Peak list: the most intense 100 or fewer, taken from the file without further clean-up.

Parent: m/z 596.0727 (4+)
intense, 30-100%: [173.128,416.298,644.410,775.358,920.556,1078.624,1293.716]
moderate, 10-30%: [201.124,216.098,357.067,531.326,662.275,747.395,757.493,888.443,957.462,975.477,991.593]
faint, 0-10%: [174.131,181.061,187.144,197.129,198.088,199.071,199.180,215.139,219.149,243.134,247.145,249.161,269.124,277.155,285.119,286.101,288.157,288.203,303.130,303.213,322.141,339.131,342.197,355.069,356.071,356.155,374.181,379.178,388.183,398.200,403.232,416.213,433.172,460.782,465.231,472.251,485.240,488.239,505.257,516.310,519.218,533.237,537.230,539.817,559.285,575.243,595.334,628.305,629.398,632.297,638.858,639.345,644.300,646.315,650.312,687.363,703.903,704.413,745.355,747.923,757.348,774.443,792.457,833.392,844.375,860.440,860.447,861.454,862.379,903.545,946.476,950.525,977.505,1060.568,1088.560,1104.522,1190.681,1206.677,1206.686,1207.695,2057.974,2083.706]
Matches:
#1 LSDRSSEISLSQSAYIIDLRK [99%]
Theoretical neutral mass: 2380.2598 Da; Error: +0.8 ppm; Intensity explained: 77%; Bonds covered: 17 of 20; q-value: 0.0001; From protein: Uncharacterized protein (NVIE_025170, A0A060HTJ9); Location: 42-62; Species: Nitrososphaera viennensis; Neutral mass: 2380.262 Da
Peaks accounted for: {"173.128": "a2", "174.131": "a2 iso1", "198.088": "int. SQ-H2O", "201.124": "b2", "215.139": "int. EI-CO", "216.098": "int. SQ", "243.134": "int. EI", "249.161": "int. YI-CO", "277.155": "int. YI", "285.119": "int. SQS-H2O", "288.157": "a3", "303.130": "int. SQS", "303.213": "y2", "322.141": "int. SAY", "379.178": "b7-H2O^2+", "388.183": "b7^2+", "416.213": "int. SLSQ", "416.298": "y3", "460.782": "y7^2+", "472.251": "b4", "488.239": "b9^2+", "531.326": "y4", "539.817": "y9^2+", "559.285": "b5", "628.305": "b6-H2O", "644.410": "y5", "646.315": "b6", "703.903": "y12^2+", "757.348": "b7-H2O", "757.493": "y6", "775.358": "b7", "860.447": "a8", "861.454": "a8 iso1", "888.443": "b8", "920.556": "y7", "957.462": "b9-H2O", "975.477": "b9", "991.593": "y8", "1060.568": "a10", "1078.624": "y9", "1088.560": "b10", "1206.686": "y10", "1207.695": "y10 iso1", "1293.716": "y11"}

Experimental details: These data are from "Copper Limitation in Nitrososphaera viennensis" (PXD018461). Sample organism: Nitrososphaera viennensis EN76. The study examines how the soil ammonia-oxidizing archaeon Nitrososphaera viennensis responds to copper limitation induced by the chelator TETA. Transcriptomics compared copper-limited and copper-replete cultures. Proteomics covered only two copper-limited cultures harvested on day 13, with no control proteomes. Biomass filtered, bead-beating lysis, TRIzol protein extraction, methanol/acetone wash, in-solution Lys-C/trypsin digestion, desalting; 0.5 µg peptides on EASY-Spray C18, label-free DDA HCD on Q Exactive Plus. Protease for the digest: trypsin. Spectrometer: Q Exactive Plus. Fragments with a clear isotope pattern were recalculated as singly charged ions.